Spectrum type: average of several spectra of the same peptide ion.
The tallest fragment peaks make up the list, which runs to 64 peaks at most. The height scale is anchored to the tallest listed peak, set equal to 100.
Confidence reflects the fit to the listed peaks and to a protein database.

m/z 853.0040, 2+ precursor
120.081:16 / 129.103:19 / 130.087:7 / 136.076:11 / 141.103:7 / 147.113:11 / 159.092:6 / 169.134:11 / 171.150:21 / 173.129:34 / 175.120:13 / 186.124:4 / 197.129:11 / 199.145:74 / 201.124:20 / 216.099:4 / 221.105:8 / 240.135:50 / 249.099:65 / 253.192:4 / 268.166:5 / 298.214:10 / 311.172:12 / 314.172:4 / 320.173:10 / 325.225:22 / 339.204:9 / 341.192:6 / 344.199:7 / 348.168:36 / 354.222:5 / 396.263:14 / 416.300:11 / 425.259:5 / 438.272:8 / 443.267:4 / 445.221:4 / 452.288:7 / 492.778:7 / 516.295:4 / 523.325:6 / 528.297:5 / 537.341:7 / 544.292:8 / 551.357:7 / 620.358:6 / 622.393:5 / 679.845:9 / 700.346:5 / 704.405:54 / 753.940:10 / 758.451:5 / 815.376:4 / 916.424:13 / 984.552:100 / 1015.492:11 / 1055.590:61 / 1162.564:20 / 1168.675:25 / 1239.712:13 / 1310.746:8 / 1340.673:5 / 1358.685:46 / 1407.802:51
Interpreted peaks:
* 175.120 = y1
* 416.300 = y3
* 758.451 = y6
* 984.552 = y8
* 492.778 = y8²⁺
* 1055.590 = y9
* 528.297 = y9²⁺
* 1168.675 = y10
* 1239.712 = y11
* 620.358 = y11²⁺
* 1310.746 = y12
* 1407.802 = y13
* 704.405 = y13²⁺
* 753.940 = y14²⁺
* 199.145 = b2
* 298.214 = b3
* 537.341 = b6
* 171.150 = a2
* 169.134 = int(VP-CO)
* 197.129 = int(VP)
* 240.135 = int(PAA)
* 268.166 = int(VPA)
* 339.204 = int(VPAA)
Ranked matches:
  VVVPAAIAPEINDKIR	secure, 99%
Modified residues: none
Chemical formula: C77H133N21O22
Cleavages seen: 10 of 15
From protein: D-alanine--D-alanine ligase A (ddlA, P0A6J8)
Protein positions: 268-283

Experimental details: The material is from Escherichia coli. Fragmentation method: HCD.